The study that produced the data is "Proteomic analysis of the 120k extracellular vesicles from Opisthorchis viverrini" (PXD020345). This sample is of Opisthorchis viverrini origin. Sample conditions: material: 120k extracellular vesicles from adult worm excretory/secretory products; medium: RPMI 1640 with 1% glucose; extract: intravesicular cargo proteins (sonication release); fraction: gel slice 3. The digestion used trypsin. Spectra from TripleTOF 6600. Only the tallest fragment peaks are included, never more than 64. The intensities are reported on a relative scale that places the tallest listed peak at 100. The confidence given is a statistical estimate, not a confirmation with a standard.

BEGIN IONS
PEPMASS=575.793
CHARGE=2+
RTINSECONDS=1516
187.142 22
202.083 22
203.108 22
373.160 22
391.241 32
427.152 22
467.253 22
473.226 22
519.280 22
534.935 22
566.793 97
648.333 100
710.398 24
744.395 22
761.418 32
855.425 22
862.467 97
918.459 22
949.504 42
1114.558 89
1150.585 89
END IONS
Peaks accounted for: 391.241 is y3 +MLK | 519.280 is y4 +Q | 648.333 is y5 +E | 761.418 is y6 +L | 862.467 is y7 +T | 949.504 is y8 +S | 202.083 is b3 +GGS | 744.395 is y6-NH3 | 566.793 is precursor-H2O++ | 1150.585 is precursor
Peptide call: GGSSTLEQMLK
Reliability: 99%
Lower-ranked matches: n/a
Modified residues: none
Elemental formula: C47H83N13O18S
Share of listed intensity explained: 64%
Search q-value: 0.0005
Observed mass: 1149.571 Da
Order not fixed by the main ion series: G1-S3, M9-K11